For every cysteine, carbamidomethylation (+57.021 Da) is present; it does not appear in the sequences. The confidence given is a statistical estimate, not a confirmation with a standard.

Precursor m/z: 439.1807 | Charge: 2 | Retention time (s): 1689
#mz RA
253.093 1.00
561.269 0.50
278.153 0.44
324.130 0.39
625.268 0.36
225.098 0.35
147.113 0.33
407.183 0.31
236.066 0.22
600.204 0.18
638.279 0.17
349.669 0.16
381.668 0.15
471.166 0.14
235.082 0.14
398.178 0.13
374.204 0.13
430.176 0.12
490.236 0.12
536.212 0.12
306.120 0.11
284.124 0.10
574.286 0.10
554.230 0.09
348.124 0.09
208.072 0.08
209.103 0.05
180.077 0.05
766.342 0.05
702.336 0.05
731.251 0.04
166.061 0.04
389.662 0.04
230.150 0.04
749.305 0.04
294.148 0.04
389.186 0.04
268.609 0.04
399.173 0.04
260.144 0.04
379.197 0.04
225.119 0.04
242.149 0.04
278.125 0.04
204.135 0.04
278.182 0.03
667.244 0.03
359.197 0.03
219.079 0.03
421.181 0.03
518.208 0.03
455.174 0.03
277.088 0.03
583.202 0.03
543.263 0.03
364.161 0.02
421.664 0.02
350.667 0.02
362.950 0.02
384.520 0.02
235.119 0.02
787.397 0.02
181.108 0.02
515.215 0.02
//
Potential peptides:
  DHAM[+15.9949]EMK (99%)
PTMs: oxidation on M4
Backbone bonds with an ion: 6 of 6
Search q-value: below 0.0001
Source protein: Uncharacterized protein (Bd1719, Q6MMB7)
Organism: Bdellovibrio bacteriovorus
Neutral mass: 876.347 Da
Assigned peaks: y1 at 147.113, y2 at 278.153, y4 at 554.230, y5 at 625.268, y6++ at 381.668, b2 at 253.093, b3 at 324.130, b4 at 471.166, b5 at 600.204, b6 at 731.251, y2-H2O at 260.144, y3-H2O at 389.186, y4-CH4SO at 490.236, y5-CH4SO at 561.269, y6-CH4SO++ at 349.669, b2-H2O at 235.082, b3-H2O at 306.120, b5-CH4SO at 536.212, a2 at 225.098, precursor-CH4SO++ at 407.183, precursor-H2O++ at 430.176, internal HA-CO at 181.108, internal HA at 209.103, internal AM[+15.9949] at 219.079, internal AM[+15.9949]E at 348.124

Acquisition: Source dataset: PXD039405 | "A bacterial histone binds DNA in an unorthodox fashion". Whole cell extracts or sucrose-gradient fractions digested with LysC/trypsin (iST PreOmics kit); nano-LC C18 with DMSO/formic acid gradients; data-dependent positive mode on Q Exactive (HCD) or LTQ Orbitrap Velos (CID); MaxQuant label-free quantification. Recorded for this sample: organism: Bdellovibrio bacteriovorus; material: cells; extract: whole cell extract; method: Q Exactive, HCD, 120 min gradient. Digested with trypsin. Ion dissociation was performed by HCD.